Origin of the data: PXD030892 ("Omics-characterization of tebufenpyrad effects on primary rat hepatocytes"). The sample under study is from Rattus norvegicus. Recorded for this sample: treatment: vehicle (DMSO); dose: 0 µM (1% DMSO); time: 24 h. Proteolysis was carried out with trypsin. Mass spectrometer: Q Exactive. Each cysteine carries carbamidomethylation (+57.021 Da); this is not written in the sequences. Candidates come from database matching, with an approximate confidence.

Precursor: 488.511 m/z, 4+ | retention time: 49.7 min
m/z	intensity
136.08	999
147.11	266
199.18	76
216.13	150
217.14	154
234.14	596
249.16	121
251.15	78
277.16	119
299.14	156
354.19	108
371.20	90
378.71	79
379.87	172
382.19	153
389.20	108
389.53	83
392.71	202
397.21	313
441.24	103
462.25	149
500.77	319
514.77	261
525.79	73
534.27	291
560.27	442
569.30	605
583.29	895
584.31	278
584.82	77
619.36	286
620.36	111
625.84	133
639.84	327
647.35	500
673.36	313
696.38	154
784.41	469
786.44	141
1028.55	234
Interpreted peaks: 147.11 y(1); 234.14 y(2); 397.21 y(3); 560.27 y(4); 673.36 y(5); 786.44 y(6); 462.25 y(7)²⁺; 584.31 y(9)²⁺; 371.20 b(3); 534.27 b(4); 647.35 b(5); 784.41 b(6); 392.71 b(6)²⁺; 441.24 b(7)²⁺; 1028.55 b(8); 514.77 b(8)²⁺; 583.29 b(9)²⁺; 389.20 b(9)³⁺; 639.84 b(10)²⁺; 696.38 b(11)²⁺; 216.13 y(2)-H2O; 249.16 int. YI-CO; 251.15 int. IH; 277.16 int. YI; 382.19 int. HPF; 136.08 Imm-Y
Best hit: DRVYIHPFHLLYYSK 99%
Modifications: none
Elemental formula: C95H135N23O22
Calculated monoisotopic mass: 1950.0152 Da
Cleavages seen: 12 of 14
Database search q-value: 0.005
From protein: Angiotensinogen (Agt, P01015)
Location: 25-39
Protein's organism: Rattus norvegicus
Precursor neutral mass: 1950.015 Da